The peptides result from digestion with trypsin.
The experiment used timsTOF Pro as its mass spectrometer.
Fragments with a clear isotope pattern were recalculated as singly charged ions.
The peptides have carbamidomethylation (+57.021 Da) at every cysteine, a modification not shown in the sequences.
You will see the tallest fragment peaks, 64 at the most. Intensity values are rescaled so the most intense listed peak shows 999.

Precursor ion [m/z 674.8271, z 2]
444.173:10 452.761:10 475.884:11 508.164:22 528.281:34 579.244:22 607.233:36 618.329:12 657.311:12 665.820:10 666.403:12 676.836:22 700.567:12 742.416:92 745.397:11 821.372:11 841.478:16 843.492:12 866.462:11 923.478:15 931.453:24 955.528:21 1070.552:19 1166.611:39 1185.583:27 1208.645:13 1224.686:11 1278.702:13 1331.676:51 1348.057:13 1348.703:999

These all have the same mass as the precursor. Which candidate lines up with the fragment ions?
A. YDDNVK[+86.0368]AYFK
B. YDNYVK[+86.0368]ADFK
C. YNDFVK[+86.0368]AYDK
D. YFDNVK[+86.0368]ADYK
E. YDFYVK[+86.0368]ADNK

The answer is A. Looking at matched b and y ions, we get 9 for A, 2 for B, 1 for C, 2 for D and 3 for E.

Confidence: 0.90
Labelled peaks: 508.16 -> b4, 528.28 -> y4, 579.24 -> a5, 607.23 -> b5, 665.82 -> parent-H2O²⁺, 742.42 -> y5, 821.37 -> b6, 841.48 -> y6, 955.53 -> y7, 1070.55 -> y8, 1185.58 -> y9